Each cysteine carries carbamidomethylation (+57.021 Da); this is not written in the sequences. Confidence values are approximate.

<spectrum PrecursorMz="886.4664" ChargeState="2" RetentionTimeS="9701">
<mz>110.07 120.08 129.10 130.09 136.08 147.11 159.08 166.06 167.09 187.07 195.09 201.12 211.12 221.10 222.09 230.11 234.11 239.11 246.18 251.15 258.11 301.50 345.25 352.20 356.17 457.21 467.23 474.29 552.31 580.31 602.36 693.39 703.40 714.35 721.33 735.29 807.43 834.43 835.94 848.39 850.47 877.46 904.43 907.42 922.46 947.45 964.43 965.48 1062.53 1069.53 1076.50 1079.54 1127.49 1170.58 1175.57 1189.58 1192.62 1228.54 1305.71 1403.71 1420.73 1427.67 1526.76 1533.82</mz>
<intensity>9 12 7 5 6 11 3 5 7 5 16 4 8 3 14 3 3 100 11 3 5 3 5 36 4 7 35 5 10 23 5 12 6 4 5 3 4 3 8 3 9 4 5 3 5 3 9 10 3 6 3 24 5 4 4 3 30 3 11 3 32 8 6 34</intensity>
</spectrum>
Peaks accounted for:
147.11,y1
246.18,y2
345.25,y3
474.29,y4
602.36,y5
703.40,y6
850.47,y7
1079.54,y9
1192.62,y10
1305.71,y11
1420.73,y12
1533.82,y13
835.94,y14^2
239.11,b2
352.20,b3
467.23,b4
580.31,b5
693.39,b6
807.43,b7
922.46,b8
1069.53,b9
1170.58,b10
1427.67,b12
714.35,b12^2
1526.76,b13
129.10,y1-H2O
130.09,y1-NH3
1403.71,y12-NH3
221.10,b2-H2O
211.12,a2
552.31,a5
877.46,p-H2O^2
230.11,internal-TQ
251.15,internal-HI
258.11,internal-QE
110.07,Imm-H
120.08,Imm-F
Match: THIDILNDFTQEVVK - 99%
Molecular formula: C79H126N20O26
Precursor mass error: +1.7 ppm
Intensity explained: 78%
Bonds covered: 14 of 14
Precursor neutral mass: 1770.918 Da
Order not fixed by the main ion series: none

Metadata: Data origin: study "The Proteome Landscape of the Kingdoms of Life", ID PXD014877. Experimental condition: organism: Gallus gallus; fraction: high-pH fraction 7. Enzyme used for proteolysis: trypsin. These are HCD spectra acquired on Q Exactive.